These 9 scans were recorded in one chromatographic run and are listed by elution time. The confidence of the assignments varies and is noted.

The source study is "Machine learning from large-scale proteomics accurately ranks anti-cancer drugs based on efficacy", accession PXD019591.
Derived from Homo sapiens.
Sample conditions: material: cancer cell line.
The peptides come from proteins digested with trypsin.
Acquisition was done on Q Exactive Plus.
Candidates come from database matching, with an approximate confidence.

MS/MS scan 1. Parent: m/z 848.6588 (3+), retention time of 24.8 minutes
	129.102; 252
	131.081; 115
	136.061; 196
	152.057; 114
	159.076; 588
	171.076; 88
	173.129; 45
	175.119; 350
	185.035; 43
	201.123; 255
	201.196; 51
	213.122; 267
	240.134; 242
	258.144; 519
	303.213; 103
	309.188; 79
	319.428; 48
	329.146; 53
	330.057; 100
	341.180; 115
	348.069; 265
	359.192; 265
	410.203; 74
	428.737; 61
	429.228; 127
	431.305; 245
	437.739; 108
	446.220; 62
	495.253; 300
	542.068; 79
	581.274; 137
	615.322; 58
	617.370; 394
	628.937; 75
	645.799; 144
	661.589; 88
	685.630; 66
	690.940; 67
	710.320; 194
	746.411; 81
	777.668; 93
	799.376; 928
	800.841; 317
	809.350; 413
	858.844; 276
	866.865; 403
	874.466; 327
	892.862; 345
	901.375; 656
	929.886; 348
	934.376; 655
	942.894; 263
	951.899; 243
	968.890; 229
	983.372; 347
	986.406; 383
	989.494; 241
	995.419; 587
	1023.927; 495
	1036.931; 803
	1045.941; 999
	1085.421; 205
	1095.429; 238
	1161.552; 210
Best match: TGVTSTS[Phospho]DS[Phospho]EEEGDDQEGEKKR - possible, 60%; or TGVTST[Phospho]SDS[Phospho]EEEGDDQEGEKKR - unlikely, 20%; or TGVTS[Phospho]TSDS[Phospho]EEEGDDQEGEKKR - unlikely, 10%
The site of the modification is ambiguous.
Species: Homo sapiens
Peak assignments for the leading candidate: 175.12 is y1, 303.21 is y2, 431.31 is y3, 617.37 is y5, 309.19 is y5++, 746.41 is y6, 874.47 is y7, 437.74 is y7++, 989.49 is y8, 495.25 is y8++, 1161.55 is y10, 581.27 is y10++, 645.80 is y11++, 710.32 is y12++, 159.08 is b2, 258.14 is b3, 359.19 is b4, 446.22 is b5, 428.74 is y7-H2O++, 429.23 is y7-NH3++, 809.35 is y14-H3PO4++, 866.87 is y15-H3PO4++, 240.13 is b3-H2O, 341.18 is b4-H2O, 131.08 is a2

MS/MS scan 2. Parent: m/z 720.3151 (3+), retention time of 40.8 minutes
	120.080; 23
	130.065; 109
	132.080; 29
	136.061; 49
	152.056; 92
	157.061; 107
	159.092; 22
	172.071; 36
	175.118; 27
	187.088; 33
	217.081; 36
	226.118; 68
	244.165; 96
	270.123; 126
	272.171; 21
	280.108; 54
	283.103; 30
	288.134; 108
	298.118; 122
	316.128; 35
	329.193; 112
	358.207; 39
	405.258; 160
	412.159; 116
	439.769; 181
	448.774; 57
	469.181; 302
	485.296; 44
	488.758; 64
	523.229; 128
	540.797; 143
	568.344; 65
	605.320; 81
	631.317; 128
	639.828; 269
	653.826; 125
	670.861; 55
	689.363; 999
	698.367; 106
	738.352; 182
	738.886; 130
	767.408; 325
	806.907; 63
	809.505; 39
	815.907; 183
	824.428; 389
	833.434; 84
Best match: EWNGVVS[Phospho]ESDS[Phospho]PVKRPGR - probable, 95%
Intensity explained: 30% | Species: Homo sapiens | Residues whose order the peaks leave open: E1-W2, N3-D10, P12-K14, P16-G17
Peak assignments: 175.12 is y1, 329.19 is y3, 485.30 is y4, 809.51 is y7, 405.26 is y7++, 488.76 is y8++, 316.13 is b2, 439.77 is y8-H3PO4++, 540.80 is y10-H3PO4++, 605.32 is y11-H3PO4++, 738.35 is y13-H3PO4++, 298.12 is b2-H2O, 412.16 is b3-H2O, 469.18 is b4-H2O, 288.13 is a2, 159.09 is imm. W

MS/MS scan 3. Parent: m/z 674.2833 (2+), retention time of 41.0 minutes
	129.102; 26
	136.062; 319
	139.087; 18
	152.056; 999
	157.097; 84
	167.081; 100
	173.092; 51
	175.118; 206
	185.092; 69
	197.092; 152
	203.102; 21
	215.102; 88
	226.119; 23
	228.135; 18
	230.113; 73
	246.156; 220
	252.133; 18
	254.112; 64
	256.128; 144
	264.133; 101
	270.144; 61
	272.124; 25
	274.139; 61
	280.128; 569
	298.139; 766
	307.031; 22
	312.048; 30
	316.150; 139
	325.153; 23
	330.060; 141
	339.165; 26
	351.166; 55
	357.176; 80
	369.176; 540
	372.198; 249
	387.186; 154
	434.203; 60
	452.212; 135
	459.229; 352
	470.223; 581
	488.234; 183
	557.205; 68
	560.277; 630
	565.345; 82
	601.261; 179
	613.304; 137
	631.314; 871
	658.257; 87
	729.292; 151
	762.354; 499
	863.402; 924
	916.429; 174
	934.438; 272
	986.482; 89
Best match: [Acetyl]-ATTATMATSGS[Phospho]AR - probable, 90%; or [Acetyl]-ATTATMATS[Phospho]GSAR - unlikely, 5%
The site of the modification is ambiguous.
Intensity explained: 68% | Species: Homo sapiens | Residues whose order the peaks leave open: A1-T2, S9-S11
Peak assignments for the leading candidate: 175.12 is y1, 246.16 is y2, 557.21 is y5, 658.26 is y6, 729.29 is y7, 215.10 is b2, 316.15 is b3, 387.19 is b4, 488.23 is b5, 372.20 is y4-H3PO4, 459.23 is y5-H3PO4, 560.28 is y6-H3PO4, 631.31 is y7-H3PO4, 762.35 is y8-H3PO4, 863.40 is y9-H3PO4, 934.44 is y10-H3PO4, 197.09 is b2-H2O, 298.14 is b3-H2O, 369.18 is b4-H2O, 470.22 is b5-H2O, 601.26 is b6-H2O, 173.09 is int. TA, 185.09 is int. TT-H2O, 203.10 is int. TT, 256.13 is int. TTA-H2O, 274.14 is int. TTA

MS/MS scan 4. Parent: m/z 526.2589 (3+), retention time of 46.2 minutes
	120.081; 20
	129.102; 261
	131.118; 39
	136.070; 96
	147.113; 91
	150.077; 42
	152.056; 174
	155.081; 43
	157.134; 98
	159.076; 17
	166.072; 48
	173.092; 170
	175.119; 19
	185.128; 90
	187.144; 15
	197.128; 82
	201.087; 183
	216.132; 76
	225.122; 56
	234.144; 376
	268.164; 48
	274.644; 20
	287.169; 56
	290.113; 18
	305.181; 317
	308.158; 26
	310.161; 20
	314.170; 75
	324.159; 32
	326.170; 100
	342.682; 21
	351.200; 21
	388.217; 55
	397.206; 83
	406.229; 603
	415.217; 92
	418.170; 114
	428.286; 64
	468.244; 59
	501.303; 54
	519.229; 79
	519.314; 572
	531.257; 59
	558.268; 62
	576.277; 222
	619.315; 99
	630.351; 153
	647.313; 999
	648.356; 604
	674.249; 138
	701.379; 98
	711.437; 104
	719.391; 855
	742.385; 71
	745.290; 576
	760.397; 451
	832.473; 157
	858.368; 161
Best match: KTGS[Phospho]YGALAEITASK - likely, 70%; or KT[Phospho]GSYGALAEITASK - unlikely, 30%
The site of the modification is ambiguous.
Species: Homo sapiens
Peak assignments for the leading candidate: 147.11 is y1, 234.14 is y2, 305.18 is y3, 406.23 is y4, 519.31 is y5, 648.36 is y6, 719.39 is y7, 832.47 is y8, 287.17 is b3, 674.25 is b6, 745.29 is b7, 858.37 is b8, 129.10 is y1-H2O, 216.13 is y2-H2O, 388.22 is y4-H2O, 501.30 is y5-H2O, 701.38 is y7-H2O, 576.28 is b6-H3PO4, 647.31 is b7-H3PO4, 324.16 is b7-H3PO4++, 760.40 is b8-H3PO4, 155.08 is int. TA-H2O, 157.13 is int. AL-CO, 159.08 is int. TG, 173.09 is int. TA, 185.13 is int. AL, 201.09 is int. AE, 314.17 is int. LAE, 415.22 is int. AEIT

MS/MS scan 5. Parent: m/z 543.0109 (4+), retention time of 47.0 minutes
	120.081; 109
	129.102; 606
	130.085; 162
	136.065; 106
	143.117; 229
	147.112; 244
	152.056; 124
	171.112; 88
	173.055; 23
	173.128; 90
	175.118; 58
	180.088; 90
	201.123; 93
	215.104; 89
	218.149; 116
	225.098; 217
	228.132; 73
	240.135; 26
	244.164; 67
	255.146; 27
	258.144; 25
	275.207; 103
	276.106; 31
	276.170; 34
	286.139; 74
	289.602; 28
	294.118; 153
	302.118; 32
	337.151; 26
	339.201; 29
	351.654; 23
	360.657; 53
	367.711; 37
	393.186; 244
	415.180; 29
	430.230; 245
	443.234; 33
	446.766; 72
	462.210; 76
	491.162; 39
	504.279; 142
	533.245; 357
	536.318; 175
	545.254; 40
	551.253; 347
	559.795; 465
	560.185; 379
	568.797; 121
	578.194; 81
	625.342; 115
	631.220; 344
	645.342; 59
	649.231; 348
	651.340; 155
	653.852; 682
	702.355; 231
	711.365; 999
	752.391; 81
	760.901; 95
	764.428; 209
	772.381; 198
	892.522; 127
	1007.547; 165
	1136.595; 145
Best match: SHS[Phospho]VSAVDGLEDKLDNFKK - confident, 98%
Intensity explained: 80% | Species: Homo sapiens | Residues whose order the peaks leave open: S1-H2, S3-V4, N16-F17
Peak assignments: 147.11 is y1, 275.21 is y2, 536.32 is y4, 651.34 is y5, 764.43 is y6, 892.52 is y7, 446.77 is y7++, 1007.55 is y8, 504.28 is y8++, 1136.60 is y9, 568.80 is y9++, 625.34 is y10++, 653.85 is y11++, 711.37 is y12++, 760.90 is y13++, 225.10 is b2, 491.16 is b4, 578.19 is b5, 289.60 is b5++, 649.23 is b6, 129.10 is y1-H2O, 130.09 is y1-NH3, 559.80 is y9-H2O++, 645.34 is y11-NH3++, 702.36 is y12-H2O++, 752.39 is y13-NH3++, 294.12 is b3-H3PO4, 393.19 is b4-H3PO4, 560.19 is b5-H2O, 551.25 is b6-H3PO4, 631.22 is b6-H2O, 143.12 is int. AV-CO, 171.11 is int. AV, 173.06 is int. DG, 215.10 is int. VD, 240.14 is int. VSA-H2O, 258.14 is int. VSA, 276.17 is int. FK, 286.14 is int. AVD, 415.18 is int. DGLE, 120.08 is imm. F

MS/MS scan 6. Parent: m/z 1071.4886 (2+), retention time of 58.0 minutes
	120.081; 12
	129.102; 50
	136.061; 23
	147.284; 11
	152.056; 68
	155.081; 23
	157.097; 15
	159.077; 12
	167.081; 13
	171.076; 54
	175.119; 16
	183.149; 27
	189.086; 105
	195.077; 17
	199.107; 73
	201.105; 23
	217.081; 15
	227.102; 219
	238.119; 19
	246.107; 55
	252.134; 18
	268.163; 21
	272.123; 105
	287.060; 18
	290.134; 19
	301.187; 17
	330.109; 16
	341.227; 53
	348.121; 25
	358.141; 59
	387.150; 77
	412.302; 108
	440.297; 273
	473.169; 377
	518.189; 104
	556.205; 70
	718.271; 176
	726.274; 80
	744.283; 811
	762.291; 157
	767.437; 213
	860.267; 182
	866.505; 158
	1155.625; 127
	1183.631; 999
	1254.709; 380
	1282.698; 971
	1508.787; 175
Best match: RLAVPTEVSTEVPEMDTS[Phospho]T - likely, 75%; or RLAVPTEVSTEVPEMDT[Phospho]ST - unlikely, 15%; or RLAVPTEVSTEVPEMDTST[Phospho] - unlikely, 10%
The site of the modification is ambiguous.
Species: Homo sapiens
Peak assignments for the leading candidate: 287.06 is y2, 860.27 is y7, 341.23 is b3, 440.30 is b4, 767.44 is b7, 866.51 is b8, 1183.63 is b11, 1282.70 is b12, 1508.79 is b14, 189.09 is y2-H3PO4, 290.13 is y3-H3PO4, 762.29 is y7-H3PO4, 412.30 is a4, 1155.63 is a11, 199.11 is int. PT, 217.08 is int. DT, 227.10 is int. PE, 268.16 is int. AVP, 330.11 is int. MDT-H2O, 348.12 is int. MDT, 358.14 is int. PEM, 473.17 is int. PEMD

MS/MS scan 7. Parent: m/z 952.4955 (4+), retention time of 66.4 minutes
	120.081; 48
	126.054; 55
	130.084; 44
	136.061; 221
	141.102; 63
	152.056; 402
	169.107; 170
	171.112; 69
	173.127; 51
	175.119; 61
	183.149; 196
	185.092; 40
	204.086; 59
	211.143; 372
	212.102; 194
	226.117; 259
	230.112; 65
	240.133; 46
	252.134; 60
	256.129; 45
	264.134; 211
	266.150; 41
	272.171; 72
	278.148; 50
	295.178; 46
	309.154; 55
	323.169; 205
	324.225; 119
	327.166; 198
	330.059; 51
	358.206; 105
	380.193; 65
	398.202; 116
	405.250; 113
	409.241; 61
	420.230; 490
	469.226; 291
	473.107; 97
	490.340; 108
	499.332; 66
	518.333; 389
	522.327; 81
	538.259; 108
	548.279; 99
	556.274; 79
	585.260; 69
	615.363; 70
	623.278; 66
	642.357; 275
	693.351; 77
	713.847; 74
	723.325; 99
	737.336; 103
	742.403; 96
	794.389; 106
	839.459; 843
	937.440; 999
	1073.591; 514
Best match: ASPATQPPPLLPPSATGPDATVGGPAPTPLLPPSATAS[Phospho]VK - possible, 40%; or ASPATQPPPLLPPSATGPDATVGGPAPTPLLPPSAT[Phospho]ASVK - unlikely, 15%
The site of the modification is ambiguous.
Peak assignments for the leading candidate: 585.26 is y5, 937.44 is y9, 469.23 is y9++, 256.13 is b3, 327.17 is b4, 556.27 is b6, 1073.59 is b11, 130.08 is y1-NH3, 742.40 is y8-H3PO4, 839.46 is y9-H3PO4, 420.23 is y9-H3PO4++, 309.15 is b4-H2O, 538.26 is b6-H2O, 183.15 is int. PL-CO, 185.09 is int. SP, 211.14 is int. PL, 212.10 is int. GGP, 226.12 is int. QP, 230.11 is int. TQ, 266.15 is int. PAP, 323.17 is int. QPP, 324.23 is int. PLL, 398.20 is int. PATQ, 405.25 is int. PPPL, 518.33 is int. PPPLL, 522.33 is int. PTPLL

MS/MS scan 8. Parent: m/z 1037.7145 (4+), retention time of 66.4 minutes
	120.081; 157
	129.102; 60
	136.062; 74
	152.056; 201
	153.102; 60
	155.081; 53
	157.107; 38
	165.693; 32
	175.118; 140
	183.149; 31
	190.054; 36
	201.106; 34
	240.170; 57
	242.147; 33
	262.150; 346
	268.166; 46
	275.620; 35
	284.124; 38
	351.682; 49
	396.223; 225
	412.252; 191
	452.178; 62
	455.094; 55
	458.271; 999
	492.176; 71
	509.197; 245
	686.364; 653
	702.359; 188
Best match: [Gln->pyro-Glu]-QNEPGLQTEDVQKPPLQMDNSVFLDDDS[Phospho]NQPM[Oxidation]PVSR - unlikely, 25%; or [Gln->pyro-Glu]-QNEPGLQTEDVQKPPLQMDNS[Phospho]VFLDDDSNQPM[Oxidation]PVSR - unlikely, 20%; or [Gln->pyro-Glu]-QNEPGLQT[Phospho]EDVQKPPLQMDNSVFLDDDSNQPM[Oxidation]PVSR - unlikely, 10%; or [Gln->pyro-Glu]-QNEPGLQT[Phospho]EDVQKPPLQM[Oxidation]DNSVFLDDDSNQPMPVSR - unlikely, 5%
The site of the modification is ambiguous.
Peak assignments for the leading candidate: 175.12 is y1, 262.15 is y2, 458.27 is y4, 702.36 is y6, 351.68 is y6++, 452.18 is b4, 509.20 is b5, 157.11 is y1-H2O, 155.08 is int. PG, 242.15 is int. LQ, 268.17 is int. PGL, 284.12 is int. EPG, 396.22 is int. PGLQ, 120.08 is imm. F

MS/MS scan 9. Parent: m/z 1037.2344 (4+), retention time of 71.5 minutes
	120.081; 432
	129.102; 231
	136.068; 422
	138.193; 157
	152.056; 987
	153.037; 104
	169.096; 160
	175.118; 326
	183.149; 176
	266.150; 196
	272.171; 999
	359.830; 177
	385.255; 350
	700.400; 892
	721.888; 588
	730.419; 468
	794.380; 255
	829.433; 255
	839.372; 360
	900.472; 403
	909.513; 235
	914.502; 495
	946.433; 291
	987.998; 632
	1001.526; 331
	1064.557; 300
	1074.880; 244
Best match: SSFNPDAQVFVPIGSQDSSLSNS[Phospho]PSPSFGQSPSPTFIPR - unlikely, 15%; or SSFNPDAQVFVPIGSQDSSLSNSPS[Phospho]PSFGQSPSPTFIPR - unlikely, 10%; or SS[Phospho]FNPDAQVFVPIGSQDSSLSNSPSPSFGQSPSPTFIPR - unlikely, 5%; or SSFNPDAQVFVPIGSQDSSLSNSPSPSFGQS[Phospho]PSPTFIPR - unlikely, 5%
The site of the modification is ambiguous.
Peak assignments for the leading candidate: 175.12 is y1, 272.17 is y2, 385.26 is y3, 730.42 is y6, 914.50 is y8, 1001.53 is y9, 946.43 is b9, 794.38 is y15-NH3++, 120.08 is imm. F